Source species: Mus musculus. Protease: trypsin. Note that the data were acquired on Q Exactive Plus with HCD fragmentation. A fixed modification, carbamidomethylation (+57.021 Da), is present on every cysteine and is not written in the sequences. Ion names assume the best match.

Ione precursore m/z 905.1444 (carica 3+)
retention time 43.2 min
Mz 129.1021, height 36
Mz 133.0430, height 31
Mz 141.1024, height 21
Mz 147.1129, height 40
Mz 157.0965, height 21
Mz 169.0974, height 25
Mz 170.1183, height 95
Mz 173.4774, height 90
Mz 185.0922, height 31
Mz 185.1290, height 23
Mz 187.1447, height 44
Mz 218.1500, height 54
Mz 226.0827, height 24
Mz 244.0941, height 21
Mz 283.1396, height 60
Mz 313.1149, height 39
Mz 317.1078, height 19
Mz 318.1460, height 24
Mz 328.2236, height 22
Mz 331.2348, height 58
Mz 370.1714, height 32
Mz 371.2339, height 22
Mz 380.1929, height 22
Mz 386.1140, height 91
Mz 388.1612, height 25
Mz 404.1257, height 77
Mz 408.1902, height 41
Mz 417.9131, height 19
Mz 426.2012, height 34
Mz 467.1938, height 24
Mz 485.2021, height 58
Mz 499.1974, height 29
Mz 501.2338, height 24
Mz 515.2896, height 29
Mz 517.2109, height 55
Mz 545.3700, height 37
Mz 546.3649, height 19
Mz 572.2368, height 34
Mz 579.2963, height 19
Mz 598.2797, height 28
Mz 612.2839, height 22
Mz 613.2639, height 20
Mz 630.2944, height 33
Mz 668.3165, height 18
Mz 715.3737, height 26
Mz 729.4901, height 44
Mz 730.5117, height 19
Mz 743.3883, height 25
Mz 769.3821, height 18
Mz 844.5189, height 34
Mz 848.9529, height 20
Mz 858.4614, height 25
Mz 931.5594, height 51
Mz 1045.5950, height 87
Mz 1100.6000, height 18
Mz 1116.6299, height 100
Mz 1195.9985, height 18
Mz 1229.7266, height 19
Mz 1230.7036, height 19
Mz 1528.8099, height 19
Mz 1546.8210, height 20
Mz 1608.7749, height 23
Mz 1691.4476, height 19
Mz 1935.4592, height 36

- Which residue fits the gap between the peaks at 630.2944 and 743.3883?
  The match is leucine or isoleucine (L/I): gap 113.0939, residue mass 113.0841.

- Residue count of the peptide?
  The peptide is 25 residues long.

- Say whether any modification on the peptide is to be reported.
  Yes, it carries hydroxyisobutyrylation on K22.

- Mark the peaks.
  147.11 y1
218.15 y2
331.23 y3
545.37 y4
729.49 y6
844.52 y7
931.56 y8
1045.60 y9
1116.63 y10
1229.73 y11
244.09 b2
404.13 b3
517.21 b4
630.29 b5
743.39 b6
129.10 y1-18
1528.81 y14-17
848.95 y16-17^2
226.08 b2-18
386.11 b3-18
499.20 b4-18
612.28 b5-18
613.26 b5-17
141.10 internal PA-28
157.10 internal SP-28
169.10 internal PA
185.09 internal SP
185.13 internal LA
283.14 internal PAN
328.22 internal LK[hydroxyisobutyryl]
370.17 internal SPAN
371.23 internal LAVS
485.20 internal PANSD
133.04 immonium C(cam)

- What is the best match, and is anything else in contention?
  ENCLILAVSPANSDLANSDALK[hydroxyisobutyryl]IAK
ID confidence: 0.90

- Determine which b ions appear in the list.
  b2, b3, b4, b5 and b6.

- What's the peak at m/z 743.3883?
  Peak m/z 743.3883 -> b6: the first 6 residues (ENCLIL), charge 1+.

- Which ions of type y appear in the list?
  y1, y2, y3, y4, y6, y7, y8, y9, y10 and y11.

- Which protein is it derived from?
  Dynamin-1 (Dnm1, P39053), residues 167 to 191.